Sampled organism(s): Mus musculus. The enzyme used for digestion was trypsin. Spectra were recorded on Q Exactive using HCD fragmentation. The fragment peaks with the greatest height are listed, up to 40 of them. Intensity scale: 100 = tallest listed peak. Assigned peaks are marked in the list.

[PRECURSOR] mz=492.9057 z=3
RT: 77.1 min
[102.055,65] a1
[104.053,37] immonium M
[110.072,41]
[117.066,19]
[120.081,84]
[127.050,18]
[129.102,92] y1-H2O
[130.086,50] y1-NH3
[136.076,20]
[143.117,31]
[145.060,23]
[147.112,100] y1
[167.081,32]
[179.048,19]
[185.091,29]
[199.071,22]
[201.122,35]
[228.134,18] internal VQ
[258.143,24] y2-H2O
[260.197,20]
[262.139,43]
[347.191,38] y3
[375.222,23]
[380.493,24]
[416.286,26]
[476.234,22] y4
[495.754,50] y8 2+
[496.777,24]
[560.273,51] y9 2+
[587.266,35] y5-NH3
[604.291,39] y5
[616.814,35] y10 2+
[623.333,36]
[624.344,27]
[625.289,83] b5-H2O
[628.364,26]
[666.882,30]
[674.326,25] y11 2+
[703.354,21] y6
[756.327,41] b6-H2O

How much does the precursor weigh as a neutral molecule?
Using (m/z − 1.00728) × 3, the mass is 1475.695 Da.

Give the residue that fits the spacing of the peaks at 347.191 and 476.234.
They sit 129.043 apart, and that matches glutamate (E) (residue mass 129.043).

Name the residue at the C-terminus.
Lysine (K).

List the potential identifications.
EDIERMVQEAEK
Estimated confidence: high, 99%

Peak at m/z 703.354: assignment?
Ion y6 is the peak at m/z 703.354: the last 6 residues (VQEAEK), charge 1+.

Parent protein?
Heat shock cognate 71 kDa protein (Hspa8, P63017), residues 513 to 524.